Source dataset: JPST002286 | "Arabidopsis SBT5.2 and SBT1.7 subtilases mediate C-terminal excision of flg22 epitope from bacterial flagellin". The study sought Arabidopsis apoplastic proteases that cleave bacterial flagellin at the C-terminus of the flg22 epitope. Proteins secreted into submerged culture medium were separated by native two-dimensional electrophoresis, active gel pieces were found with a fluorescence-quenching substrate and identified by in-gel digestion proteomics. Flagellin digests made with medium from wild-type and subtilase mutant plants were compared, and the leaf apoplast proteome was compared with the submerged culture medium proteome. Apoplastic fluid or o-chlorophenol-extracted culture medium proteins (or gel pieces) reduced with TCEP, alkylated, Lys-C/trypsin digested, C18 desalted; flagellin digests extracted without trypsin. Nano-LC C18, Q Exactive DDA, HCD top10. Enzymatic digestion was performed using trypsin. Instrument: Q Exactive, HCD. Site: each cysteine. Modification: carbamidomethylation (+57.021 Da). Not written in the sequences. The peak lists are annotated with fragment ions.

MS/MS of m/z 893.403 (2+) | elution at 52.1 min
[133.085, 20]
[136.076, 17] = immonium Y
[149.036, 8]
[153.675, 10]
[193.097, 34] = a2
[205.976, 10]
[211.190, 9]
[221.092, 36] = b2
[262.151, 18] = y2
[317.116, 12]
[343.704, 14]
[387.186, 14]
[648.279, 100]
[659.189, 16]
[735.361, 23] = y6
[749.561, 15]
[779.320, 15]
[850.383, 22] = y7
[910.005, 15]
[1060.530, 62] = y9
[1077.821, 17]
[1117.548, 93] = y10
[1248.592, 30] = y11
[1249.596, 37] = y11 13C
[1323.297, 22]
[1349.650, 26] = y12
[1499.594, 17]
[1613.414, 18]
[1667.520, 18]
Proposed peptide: GYESTMGPIDESKESR
How sure: confident, 99%
Other contenders: n/a
Modifications: none | Molecular formula: C73H116N20O30S | Calculated mass: 1784.7887 Da | Share of listed intensity explained: 53% | Order taken from the database: G1-Y2, E3-S4, P8-I9, E11-E14, S15-R16